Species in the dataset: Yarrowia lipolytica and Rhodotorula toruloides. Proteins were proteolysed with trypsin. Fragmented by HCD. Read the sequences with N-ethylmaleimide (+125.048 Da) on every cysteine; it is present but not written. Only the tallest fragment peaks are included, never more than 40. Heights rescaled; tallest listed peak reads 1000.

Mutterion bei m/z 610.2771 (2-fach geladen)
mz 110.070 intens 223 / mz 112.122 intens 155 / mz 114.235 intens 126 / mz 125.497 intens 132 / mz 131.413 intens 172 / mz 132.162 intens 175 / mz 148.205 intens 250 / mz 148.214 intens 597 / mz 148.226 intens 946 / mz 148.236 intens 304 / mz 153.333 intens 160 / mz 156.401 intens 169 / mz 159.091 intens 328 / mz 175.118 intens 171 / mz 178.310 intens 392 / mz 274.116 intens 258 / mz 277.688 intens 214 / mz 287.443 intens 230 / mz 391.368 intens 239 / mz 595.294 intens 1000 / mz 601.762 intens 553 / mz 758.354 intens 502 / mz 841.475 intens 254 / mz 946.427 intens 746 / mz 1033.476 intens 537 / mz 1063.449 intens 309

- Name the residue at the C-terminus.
  That is arginine (R).

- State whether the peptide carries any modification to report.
  Modifications to report: none.

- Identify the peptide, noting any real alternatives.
  * WSSTYPEGHR (0.99)

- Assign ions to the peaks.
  {"595.294": "y(5)", "946.427": "y(8)", "601.762": "precursor-NH3²⁺", "1033.476": "y(9)", "758.354": "y(6)", "159.091": "immonium W", "274.116": "b(2)", "110.070": "immonium H", "175.118": "y(1)"}

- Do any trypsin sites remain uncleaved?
  No missed sites.

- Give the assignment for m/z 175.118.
  The ion observed at m/z 175.118 is y(1). It represents the last residue (R), charge 1+.